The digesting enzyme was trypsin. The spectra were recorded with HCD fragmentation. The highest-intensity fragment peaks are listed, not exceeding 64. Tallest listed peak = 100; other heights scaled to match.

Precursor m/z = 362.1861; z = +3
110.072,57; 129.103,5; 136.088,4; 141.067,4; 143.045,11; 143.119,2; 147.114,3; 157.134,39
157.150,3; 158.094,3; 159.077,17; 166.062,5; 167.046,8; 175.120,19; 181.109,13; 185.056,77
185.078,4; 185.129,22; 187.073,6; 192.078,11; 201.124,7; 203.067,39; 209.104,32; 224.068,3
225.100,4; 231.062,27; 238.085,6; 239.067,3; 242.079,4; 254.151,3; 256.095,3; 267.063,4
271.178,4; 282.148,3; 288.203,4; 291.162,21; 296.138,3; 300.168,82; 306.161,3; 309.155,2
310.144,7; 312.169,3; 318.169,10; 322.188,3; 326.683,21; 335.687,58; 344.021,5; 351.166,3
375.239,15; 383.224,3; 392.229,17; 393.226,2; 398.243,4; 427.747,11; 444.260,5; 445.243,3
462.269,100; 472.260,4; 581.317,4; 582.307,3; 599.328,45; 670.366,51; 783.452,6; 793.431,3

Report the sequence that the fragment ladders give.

The precursor's neutral mass is 1083.536 Da, given m/z 362.1861 and charge 3+.

Take water plus a proton (19.018) as the start and read the y series from the C-terminus:
y1 175.120: +156.102 = R
y2 288.203: +113.083 = L/I
y3 375.239: +87.036 = S
y4 462.269: +87.030 = S
y5 599.328: +137.059 = H
y6 670.366: +71.038 = A
y7 783.452: +113.086 = L/I
From: last y ion; to: whole peptide (MH+); difference: 301.09 = a gap that could be D + W

Sequence with mass gaps: {301.09}LAHSSLR. Each L may be isoleucine.

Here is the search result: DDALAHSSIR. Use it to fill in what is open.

- DDA: calculated 301.091, observed 301.09
Its calculated mass is 1083.531 Da, and the precursor gives 1083.536.

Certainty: 0.99
Fragment ions:
110.072  imm H
157.134  internal AL-28
158.094  y1-17
159.077  internal DA-28
175.120  y1
181.109  internal AH-28
185.129  internal AL
187.073  internal DA
201.124  internal SI
203.067  a2
209.104  internal AH
225.100  internal HS
231.062  b2
271.178  y2-17
288.203  y2
291.162  y5-18^2+
296.138  internal AHS
300.168  y5^2+
322.188  internal LAH
326.683  y6-18^2+
335.687  y6^2+
375.239  y3
383.224  y7-18^2+
392.229  y7^2+
393.226  internal ALAH
427.747  y8^2+
444.260  y4-18
445.243  y4-17
462.269  y4
581.317  y5-18
582.307  y5-17
599.328  y5
670.366  y6
783.452  y7